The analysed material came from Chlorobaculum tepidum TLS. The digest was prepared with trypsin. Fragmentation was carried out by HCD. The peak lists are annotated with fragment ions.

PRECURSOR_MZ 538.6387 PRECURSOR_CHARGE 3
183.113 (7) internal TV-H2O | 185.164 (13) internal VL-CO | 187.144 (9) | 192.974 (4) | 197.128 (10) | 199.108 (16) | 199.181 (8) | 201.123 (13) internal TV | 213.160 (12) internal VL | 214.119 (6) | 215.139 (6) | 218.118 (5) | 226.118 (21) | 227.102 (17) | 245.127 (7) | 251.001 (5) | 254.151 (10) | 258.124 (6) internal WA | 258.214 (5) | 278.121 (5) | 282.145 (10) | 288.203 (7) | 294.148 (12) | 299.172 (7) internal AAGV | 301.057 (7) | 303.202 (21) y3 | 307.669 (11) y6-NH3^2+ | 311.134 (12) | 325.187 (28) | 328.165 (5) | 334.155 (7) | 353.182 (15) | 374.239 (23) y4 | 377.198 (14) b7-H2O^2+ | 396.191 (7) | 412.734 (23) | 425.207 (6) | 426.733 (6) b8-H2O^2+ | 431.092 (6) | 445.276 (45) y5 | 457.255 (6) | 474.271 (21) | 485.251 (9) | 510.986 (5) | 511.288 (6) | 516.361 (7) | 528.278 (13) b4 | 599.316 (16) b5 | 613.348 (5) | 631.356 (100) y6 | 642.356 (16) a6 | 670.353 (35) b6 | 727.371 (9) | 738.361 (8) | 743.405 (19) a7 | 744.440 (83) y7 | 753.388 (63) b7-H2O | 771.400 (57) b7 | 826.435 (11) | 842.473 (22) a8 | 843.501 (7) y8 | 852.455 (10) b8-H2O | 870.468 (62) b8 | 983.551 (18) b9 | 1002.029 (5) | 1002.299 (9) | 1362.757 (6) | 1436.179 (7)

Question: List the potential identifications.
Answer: ERIEAATVLWAAGVK (confidence 0.99)

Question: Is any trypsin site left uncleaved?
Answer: Yes: after R2 (1 in all).